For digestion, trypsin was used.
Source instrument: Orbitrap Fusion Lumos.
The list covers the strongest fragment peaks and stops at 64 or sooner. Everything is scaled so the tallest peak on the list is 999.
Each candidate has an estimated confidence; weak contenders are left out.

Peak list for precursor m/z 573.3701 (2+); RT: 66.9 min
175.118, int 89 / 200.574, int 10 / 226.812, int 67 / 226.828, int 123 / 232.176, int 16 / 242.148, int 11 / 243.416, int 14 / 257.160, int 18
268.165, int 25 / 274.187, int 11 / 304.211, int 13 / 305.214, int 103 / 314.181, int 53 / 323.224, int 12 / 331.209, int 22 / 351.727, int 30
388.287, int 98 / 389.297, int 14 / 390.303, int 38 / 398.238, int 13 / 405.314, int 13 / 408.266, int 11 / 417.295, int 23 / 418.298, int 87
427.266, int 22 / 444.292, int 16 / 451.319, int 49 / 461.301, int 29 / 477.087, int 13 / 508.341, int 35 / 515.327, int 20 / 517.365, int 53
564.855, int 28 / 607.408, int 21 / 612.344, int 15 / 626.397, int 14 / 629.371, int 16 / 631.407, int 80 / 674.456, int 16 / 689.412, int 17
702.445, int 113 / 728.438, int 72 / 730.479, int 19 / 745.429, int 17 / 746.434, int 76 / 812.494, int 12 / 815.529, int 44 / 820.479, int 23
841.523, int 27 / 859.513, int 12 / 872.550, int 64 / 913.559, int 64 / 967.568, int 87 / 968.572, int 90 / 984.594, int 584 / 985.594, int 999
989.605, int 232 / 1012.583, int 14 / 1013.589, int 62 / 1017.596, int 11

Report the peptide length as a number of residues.
A total of 8 residues.

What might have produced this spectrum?
(tmtpro)-LVNALGVR
Certainty: confident, 99%

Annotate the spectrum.
175.118 → y1
242.148 → internal ALG
257.160 → y2-NH3
274.187 → y2
305.214 → tag ion
314.181 → y3-NH3
331.209 → y3
390.303 → a1
398.238 → internal VNAL
418.298 → b1
427.266 → y4-NH3
444.292 → y4
515.327 → y5
517.365 → b2
564.855 → p-NH3++
612.344 → y6-NH3
629.371 → y6
631.407 → b3
702.445 → b4
728.438 → y7
815.529 → b5
872.550 → b6

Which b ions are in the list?
b1, b2, b3, b4, b5 and b6.

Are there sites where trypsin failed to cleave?
No missed sites.

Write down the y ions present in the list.
y1, y2, y3, y4, y5, y6 and y7.